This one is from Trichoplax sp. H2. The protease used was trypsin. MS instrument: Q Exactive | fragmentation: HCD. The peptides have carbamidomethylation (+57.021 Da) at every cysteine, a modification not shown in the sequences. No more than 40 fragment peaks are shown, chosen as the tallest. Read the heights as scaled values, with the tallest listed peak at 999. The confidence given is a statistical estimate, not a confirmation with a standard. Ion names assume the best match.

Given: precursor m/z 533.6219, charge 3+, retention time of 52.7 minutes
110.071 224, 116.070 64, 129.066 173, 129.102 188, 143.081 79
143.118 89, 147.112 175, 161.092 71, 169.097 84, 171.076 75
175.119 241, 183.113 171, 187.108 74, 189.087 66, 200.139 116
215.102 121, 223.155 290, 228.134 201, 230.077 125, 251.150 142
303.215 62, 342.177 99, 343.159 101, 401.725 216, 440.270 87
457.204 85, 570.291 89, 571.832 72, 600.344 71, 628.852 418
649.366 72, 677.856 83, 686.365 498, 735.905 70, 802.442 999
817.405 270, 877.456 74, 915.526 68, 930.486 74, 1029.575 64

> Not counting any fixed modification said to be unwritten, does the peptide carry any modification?
No, none to report.

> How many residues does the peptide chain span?
A total of 15 residues.

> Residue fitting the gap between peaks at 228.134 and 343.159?
A gap of 115.025 fits aspartate (D), residue mass 115.027.

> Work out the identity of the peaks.
110.07 is Imm-H; 129.07 is b2; 175.12 is y1; 187.11 is VD-CO internal; 200.14 is a3; 215.10 is VD internal; 228.13 is b3; 230.08 is DGG internal; 303.22 is y2; 342.18 is GGLN internal; 343.16 is b4; 401.73 is y6^2+; 440.27 is y3; 457.20 is b6; 570.29 is b7; 571.83 is y9^2+; 600.34 is y10^2+; 628.85 is y11^2+; 677.86 is y12-NH3^2+; 686.37 is y12^2+; 735.91 is y13^2+; 802.44 is y6; 915.53 is y7; 1029.58 is y8

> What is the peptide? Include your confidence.
GAVDGGLNIPHQHKR
P(correct): 99%